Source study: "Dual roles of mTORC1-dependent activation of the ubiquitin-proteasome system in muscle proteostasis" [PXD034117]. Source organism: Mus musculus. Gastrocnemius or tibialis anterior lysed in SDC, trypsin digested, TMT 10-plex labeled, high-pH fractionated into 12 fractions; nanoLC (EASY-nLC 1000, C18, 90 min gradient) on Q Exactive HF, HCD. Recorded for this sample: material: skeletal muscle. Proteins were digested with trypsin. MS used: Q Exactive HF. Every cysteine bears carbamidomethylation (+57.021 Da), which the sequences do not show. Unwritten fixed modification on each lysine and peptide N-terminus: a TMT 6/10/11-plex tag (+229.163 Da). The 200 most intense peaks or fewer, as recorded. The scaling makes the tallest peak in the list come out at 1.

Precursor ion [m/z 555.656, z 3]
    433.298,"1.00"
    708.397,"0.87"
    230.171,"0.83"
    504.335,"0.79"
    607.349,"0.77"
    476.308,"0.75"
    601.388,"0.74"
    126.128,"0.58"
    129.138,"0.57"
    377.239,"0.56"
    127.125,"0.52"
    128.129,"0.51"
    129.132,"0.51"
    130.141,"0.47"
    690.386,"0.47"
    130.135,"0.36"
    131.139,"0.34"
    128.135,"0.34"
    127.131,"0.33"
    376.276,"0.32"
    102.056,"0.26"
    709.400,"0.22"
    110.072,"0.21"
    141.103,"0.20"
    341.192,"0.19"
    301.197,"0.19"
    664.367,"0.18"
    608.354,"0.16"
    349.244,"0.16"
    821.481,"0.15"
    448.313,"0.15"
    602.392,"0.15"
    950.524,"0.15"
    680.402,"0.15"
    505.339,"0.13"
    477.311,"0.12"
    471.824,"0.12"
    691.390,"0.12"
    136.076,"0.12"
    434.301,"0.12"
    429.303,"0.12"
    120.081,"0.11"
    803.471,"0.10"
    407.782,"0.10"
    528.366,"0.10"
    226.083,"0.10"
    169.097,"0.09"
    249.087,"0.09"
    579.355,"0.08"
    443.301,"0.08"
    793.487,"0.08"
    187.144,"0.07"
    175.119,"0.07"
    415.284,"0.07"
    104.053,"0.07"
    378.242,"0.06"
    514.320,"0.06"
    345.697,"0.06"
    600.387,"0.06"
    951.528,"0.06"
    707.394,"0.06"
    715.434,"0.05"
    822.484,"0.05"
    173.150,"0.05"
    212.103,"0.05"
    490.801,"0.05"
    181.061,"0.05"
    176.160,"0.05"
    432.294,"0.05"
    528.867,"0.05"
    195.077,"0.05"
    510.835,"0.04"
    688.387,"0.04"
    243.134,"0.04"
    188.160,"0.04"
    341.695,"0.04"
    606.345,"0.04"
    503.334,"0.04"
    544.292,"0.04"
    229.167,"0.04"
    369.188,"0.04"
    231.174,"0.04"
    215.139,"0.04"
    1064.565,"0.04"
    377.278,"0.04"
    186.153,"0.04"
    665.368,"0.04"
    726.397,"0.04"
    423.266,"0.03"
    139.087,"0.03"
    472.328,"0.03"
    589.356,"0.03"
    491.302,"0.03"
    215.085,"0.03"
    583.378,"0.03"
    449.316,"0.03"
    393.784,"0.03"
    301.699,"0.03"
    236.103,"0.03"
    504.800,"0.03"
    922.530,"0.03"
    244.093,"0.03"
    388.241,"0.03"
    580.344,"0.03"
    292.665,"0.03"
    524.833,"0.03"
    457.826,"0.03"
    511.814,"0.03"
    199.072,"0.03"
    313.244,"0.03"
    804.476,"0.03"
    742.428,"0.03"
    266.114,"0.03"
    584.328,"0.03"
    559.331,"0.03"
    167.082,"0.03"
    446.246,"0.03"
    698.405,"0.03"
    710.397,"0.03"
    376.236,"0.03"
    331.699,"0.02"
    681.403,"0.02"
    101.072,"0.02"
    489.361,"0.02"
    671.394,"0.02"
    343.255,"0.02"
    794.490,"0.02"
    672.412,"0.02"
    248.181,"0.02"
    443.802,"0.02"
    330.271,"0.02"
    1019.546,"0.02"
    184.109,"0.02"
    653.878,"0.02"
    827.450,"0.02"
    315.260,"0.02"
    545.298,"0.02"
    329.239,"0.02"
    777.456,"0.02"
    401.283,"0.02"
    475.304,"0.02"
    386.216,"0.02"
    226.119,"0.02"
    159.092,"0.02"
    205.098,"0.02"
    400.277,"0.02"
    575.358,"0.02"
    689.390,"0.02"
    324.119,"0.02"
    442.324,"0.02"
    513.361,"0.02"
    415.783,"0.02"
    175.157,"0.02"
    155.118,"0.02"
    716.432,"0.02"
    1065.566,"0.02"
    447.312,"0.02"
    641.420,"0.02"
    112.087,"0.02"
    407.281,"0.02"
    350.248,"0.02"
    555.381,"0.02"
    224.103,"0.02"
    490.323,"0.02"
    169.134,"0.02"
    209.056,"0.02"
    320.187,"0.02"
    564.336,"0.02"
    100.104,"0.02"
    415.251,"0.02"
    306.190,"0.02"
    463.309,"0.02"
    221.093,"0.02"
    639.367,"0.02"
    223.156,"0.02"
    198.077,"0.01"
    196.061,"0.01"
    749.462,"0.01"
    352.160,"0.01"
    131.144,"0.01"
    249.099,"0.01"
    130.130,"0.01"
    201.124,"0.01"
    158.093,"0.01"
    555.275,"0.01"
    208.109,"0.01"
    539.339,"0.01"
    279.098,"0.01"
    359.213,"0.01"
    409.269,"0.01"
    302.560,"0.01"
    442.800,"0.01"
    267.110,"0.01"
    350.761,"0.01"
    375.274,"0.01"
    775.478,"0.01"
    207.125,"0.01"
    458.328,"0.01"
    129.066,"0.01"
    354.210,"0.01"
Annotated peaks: y1 +K (376.276), y2 +G (433.298), y3 +A (504.335), y4 +P (601.388), y4^2 (301.197), y5 +N (715.434), b1 +F (377.239), b2 +V (476.308), b3 +M (607.349), b4 +T (708.397), b5 +I (821.481), b6 +E (950.524), b7 +N (1064.565), y4-18 (583.378), y5-17 (698.405), y6-17 (827.450), b4-18 (690.386), b5-18 (803.471), a1 (349.244), a2 (448.313), a3 (579.355), a4 (680.402), a5 (793.487), a6 (922.530), int AG-28 (101.072), int AG (129.066), int PA-28 (141.103), int PA (169.097), int NP-28 (184.109), int TI-28 (187.144), int NP (212.103), int TI (215.139), int EN-18 (226.083), int PAG (226.119), int IE (243.134), int EN (244.093), immonium E (102.056), immonium M (104.053), immonium F (120.081), tag ion (230.171), reporter (126.128), reporter (127.125), reporter (127.131), reporter (128.129), reporter (128.135), reporter (129.132), reporter (129.138), reporter (130.130), reporter (130.135), reporter (130.141), reporter (131.139), reporter (131.144), tag ion iso1 (231.174), y4^2 iso1 (301.699), a1 iso1 (350.248), y1 iso1 (377.278), b1 iso1 (378.242), y2 iso1 (434.301), a2 iso1 (449.316), b2 iso1 (477.311), y3 iso1 (505.339), y4 iso1 (602.392), b3 iso1 (608.354), a4 iso1 (681.403), b4-18 iso1 (691.390), b4 iso1 (709.400), b4 iso2 (710.397), y5 iso1 (716.432), a5 iso1 (794.490), b5-18 iso1 (804.476), b5 iso1 (822.484), b6 iso1 (951.528), b7 iso1 (1065.566)
Top hit: FVMTIENPAGK
Est. probability: 99%
PTMs: only the fixed ones
Chemical formula: C70[13C]8H127N15[15N]2O20S
Share of listed intensity explained: 79%
Protein: Titin (Ttn, A2ASS6)
Protein positions: 22634-22644
Protein's organism: Mus musculus
Order not fixed by the main ion series: none